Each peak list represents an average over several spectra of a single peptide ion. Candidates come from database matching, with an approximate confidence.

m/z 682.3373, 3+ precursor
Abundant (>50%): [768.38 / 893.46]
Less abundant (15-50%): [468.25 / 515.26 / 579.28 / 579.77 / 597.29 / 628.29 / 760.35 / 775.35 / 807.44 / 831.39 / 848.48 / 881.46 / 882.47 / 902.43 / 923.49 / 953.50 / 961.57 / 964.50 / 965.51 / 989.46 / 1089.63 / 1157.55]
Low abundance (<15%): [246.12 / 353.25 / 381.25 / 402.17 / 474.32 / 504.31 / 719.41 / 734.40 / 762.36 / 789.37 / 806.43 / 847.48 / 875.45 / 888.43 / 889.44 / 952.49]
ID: EVAVNDFLPASAAYEAIQH (firm, 99%)
Monoisotopic mass: 2043.9902 Da; Intensity explained: 30%; Bonds covered: 9 of 18
Annotation: y4 468.25, y5 597.29, y6 760.35, y7 831.39, y8 902.43, y9 989.46, y11 1157.55, y11^2 579.28, b6 628.29, b7 775.35, b8 888.43, y11^2+i 579.77, b8+i 889.44

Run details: Sample source (organism): Zea mays. The fragmentation method was CID.